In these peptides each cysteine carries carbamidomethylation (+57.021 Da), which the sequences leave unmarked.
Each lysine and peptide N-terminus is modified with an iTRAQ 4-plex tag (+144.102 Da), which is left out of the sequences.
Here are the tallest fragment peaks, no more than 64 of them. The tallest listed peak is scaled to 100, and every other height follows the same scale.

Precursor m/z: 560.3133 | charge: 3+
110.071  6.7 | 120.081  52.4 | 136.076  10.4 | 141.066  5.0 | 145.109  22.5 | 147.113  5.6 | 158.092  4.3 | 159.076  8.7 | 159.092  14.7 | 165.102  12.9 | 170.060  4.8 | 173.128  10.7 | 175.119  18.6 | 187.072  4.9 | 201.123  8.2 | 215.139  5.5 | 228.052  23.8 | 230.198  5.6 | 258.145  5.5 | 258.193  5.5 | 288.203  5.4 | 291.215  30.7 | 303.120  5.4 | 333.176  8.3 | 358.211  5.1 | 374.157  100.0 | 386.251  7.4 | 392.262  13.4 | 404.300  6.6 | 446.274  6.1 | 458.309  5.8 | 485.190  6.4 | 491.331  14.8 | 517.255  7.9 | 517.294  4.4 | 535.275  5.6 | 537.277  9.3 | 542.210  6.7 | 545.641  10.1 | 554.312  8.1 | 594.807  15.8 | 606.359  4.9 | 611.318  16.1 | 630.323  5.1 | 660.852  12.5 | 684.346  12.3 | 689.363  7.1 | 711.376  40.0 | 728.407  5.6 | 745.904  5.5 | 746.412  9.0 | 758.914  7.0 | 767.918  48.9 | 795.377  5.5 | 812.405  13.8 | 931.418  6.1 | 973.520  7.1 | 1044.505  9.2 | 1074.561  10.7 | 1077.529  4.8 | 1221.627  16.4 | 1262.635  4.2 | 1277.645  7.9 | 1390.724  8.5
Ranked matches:
1. LTVFTTLMDVTK with a sodium ion in place of a proton (+21.982 Da); the site is not settled (confidence 90%)
Precursor neutral mass: 1677.918 Da
Assigned peaks: 120.081 -> Imm-F, 711.376 -> y11++, 291.215 -> y1, 145.109 -> intact tag, 1221.627 -> y9, 611.318 -> y9++, 491.331 -> y3, 392.262 -> y2, 660.852 -> y10++, 1074.561 -> y8, 554.312 -> p-H2O+++, 973.520 -> y7, 458.309 -> b3, 230.198 -> a1, 258.193 -> b1

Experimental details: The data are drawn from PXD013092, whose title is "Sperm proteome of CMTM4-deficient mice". Derived from Mus musculus. Sample details: material: sperm; itraq mix: Cmtm4 knockout and wild type. Digestion enzyme: trypsin. Instrument | Q Exactive.